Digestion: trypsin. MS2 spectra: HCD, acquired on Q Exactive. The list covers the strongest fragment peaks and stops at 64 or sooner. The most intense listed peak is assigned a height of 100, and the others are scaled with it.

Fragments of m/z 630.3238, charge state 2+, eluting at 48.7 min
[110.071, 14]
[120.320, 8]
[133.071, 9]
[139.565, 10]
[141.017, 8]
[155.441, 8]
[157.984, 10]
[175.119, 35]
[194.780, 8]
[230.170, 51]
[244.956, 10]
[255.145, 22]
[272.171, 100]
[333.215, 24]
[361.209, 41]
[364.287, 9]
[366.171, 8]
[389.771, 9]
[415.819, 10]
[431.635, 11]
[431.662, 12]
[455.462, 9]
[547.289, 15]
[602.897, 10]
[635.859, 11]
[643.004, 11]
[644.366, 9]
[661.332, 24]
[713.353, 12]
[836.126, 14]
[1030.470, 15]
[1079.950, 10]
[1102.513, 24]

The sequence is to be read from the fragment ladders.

The precursor, m/z 630.3238 with charge state 2+, has neutral mass 1258.633 Da.

From the C-terminus, the y series, with water plus one proton (19.018) as its origin:
y1 175.119: +156.101 = R
y2 272.171: +97.052 = P
y 713.353: +441.182 = an unread stretch
Subtracting the last y ion from MH+: 546.29 = a gap that fits M + W, after taking off the terminal +229.16 (order open)

b series | from N-terminus | start H+ (1.007):
b1 361.209: +360.202 = M with the terminal +229.16
b2 547.289: +186.080 = W
b3 661.332: +114.043 = N

From b 661.332, y 272.171 and the neutral mass: 327.14 = an unread stretch

The steps fix (tmt)-MWN[327.14 Da]PR, where a mass stands for residues that they leave open.

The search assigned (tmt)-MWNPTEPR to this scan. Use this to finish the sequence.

- PTE: calculated 327.143, observed 327.14
Calculated mass 1258.633 Da; observed 1258.633 Da.

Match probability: 95%
Fragment matches: y1 = 175.12, whole tag = 230.17, y2-17 = 255.15, y2 = 272.17, a1 = 333.22, b1 = 361.21, b2 = 547.29, b3 = 661.33, y6 = 713.35